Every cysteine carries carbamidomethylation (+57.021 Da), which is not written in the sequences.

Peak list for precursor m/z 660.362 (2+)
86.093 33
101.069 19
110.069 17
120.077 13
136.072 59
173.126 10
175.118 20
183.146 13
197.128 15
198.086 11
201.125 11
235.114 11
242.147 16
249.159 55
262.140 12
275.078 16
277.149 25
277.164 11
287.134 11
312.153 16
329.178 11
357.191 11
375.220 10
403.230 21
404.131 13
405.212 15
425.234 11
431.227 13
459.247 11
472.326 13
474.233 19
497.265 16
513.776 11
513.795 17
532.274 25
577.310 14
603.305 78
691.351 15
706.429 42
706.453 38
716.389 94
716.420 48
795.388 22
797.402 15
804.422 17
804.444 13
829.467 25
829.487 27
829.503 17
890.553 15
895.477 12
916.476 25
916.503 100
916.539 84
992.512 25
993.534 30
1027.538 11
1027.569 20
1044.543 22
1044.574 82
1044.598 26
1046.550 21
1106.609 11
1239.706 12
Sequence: FQQSLLDLVEK
Confidence: 99%
Formula: C60H98N14O19; Monoisotopic mass: 1318.7133 Da; Bond coverage: 6 of 10; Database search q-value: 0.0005; Neutral mass: 1318.709 Da
Annotation: [(375.220, "y3"), (513.795, "y9-H2O++"), (716.420, "y6"), (829.503, "y7"), (916.539, "y8"), (1027.538, "b9-NH3"), (1027.569, "y9-NH3"), (1044.574, "b9"), (1044.598, "y9")]

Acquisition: Species: Homo sapiens. Conditions of this sample: strain: 414C2 induced pluripotent stem cell line; material: cells. For digestion, trypsin was used. Note that the instrument was TripleTOF 5600.